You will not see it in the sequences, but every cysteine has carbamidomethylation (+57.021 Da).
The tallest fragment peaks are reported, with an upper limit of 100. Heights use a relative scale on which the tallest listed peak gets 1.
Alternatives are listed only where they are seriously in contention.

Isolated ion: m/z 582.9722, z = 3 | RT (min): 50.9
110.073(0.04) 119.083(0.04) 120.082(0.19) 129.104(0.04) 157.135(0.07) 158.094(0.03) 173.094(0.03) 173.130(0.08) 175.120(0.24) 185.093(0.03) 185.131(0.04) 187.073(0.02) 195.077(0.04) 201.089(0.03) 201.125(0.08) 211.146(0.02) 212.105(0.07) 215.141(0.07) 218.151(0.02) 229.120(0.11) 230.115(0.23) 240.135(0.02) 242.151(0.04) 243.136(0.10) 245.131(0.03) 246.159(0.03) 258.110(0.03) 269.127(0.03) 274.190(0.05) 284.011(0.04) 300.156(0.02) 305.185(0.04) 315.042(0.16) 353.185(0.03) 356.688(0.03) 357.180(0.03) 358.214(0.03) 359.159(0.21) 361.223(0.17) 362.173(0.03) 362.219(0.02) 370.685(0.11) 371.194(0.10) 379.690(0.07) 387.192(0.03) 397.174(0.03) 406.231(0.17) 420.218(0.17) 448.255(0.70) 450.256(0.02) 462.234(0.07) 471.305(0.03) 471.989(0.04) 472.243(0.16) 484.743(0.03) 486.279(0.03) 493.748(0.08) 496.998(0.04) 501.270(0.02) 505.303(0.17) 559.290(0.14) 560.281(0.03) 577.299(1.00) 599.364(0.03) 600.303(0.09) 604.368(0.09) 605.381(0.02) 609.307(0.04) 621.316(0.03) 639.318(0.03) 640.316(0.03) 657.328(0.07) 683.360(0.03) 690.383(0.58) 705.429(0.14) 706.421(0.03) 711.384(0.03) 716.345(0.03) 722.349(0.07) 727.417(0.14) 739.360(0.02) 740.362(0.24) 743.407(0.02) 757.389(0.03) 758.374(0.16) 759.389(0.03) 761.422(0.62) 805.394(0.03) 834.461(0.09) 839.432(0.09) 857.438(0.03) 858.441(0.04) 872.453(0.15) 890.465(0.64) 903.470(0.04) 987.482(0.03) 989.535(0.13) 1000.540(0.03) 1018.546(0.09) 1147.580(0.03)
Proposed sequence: TQELQGTVEALESSVR
Match probability: 99%
PTMs: none
Formula: C72H123N21O29
Calculated mass: 1745.8796 Da
Precursor mass error: +8.7 ppm
Share of listed intensity explained: 68%
Cleavages seen: 14 of 15
Source protein: Perilipin-5 (PLIN5, Q00G26)
Location: 291-306
Organism: Homo sapiens
Neutral mass: 1745.895 Da
Stretches of unproven order: T1-Q2
Interpreted peaks: 157.135 [internal AL-CO], 158.094 [y1-NH3+], 173.094 [internal EA-CO], 173.130 [internal TV-CO], 175.120 [y1+], 185.131 [internal AL], 201.089 [internal EA], 201.125 [internal TV], 212.105 [b2-H2O+], 215.141 [internal EL-CO], 229.120 [internal VE], 230.115 [b2+], 242.151 [internal LQ], 243.136 [internal EL], 258.110 [internal QE], 274.190 [y2+], 300.156 [internal VEA], 353.185 [internal QEL-H2O], 359.159 [b3+], 361.223 [y3+], 371.194 [internal QEL], 387.192 [internal GTVE], 448.255 [y4+], 472.243 [b4+], 559.290 [y5-H2O+], 577.299 [y5+], 600.303 [b5+], 639.318 [b6-H2O+], 657.328 [b6+], 690.383 [y6+], 740.362 [b7-H2O+], 743.407 [y7-H2O+], 758.374 [b7+], 761.422 [y7+], 839.432 [b8-H2O+], 857.438 [b8+], 872.453 [y8-H2O+], 890.465 [y8+], 989.535 [y9+]

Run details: Derived from Homo sapiens. Fragmentation | HCD.